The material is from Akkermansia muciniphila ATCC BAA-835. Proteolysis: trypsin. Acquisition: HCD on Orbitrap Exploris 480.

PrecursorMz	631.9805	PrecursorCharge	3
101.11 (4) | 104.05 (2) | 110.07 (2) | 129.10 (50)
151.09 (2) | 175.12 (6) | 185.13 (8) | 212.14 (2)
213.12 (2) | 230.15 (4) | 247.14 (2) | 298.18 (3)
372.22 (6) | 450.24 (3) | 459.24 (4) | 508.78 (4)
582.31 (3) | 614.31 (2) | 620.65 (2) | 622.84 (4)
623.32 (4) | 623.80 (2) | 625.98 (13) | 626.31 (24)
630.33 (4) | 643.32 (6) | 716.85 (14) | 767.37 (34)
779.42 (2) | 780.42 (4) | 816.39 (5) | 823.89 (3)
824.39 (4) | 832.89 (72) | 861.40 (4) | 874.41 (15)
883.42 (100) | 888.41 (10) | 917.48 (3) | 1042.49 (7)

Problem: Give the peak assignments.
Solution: 883.42 (y_15++), 832.89 (y_14++), 767.37 (y_13++), 626.31 (p-H2O+++ isotope), 874.41 (y_15-H2O++), 716.85 (y_12++), 625.98 (p-H2O+++), 1042.49 (y_9+), 175.12 (y_1+), 643.32 (y_11++), 816.39 (y_7+), 824.39 (y_14-NH3++), 101.11 (a_1+), 230.15 (b_2+), 630.33 (y_5+), 823.89 (y_14-H2O++), 623.80 (b_11-H2O++), 212.14 (b_2-H2O+), 104.05 (imm. M), 213.12 (b_2-NH3+)

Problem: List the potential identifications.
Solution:
1. KTMTFSRPEGEQQQAR | 99%

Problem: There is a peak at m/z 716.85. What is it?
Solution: Assignment for m/z 716.85: y_12++, i.e. the last 12 residues (FSRPEGEQQQAR), charge 2+.

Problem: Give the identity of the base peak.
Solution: m/z 883.42: y_15++, the last 15 residues (TMTFSRPEGEQQQAR), charge 2+.

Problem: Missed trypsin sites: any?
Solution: The number of missed sites is 1: after K1.

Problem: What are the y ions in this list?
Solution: y1, y5, y7, y9, y11, y12, y13, y14 and y15.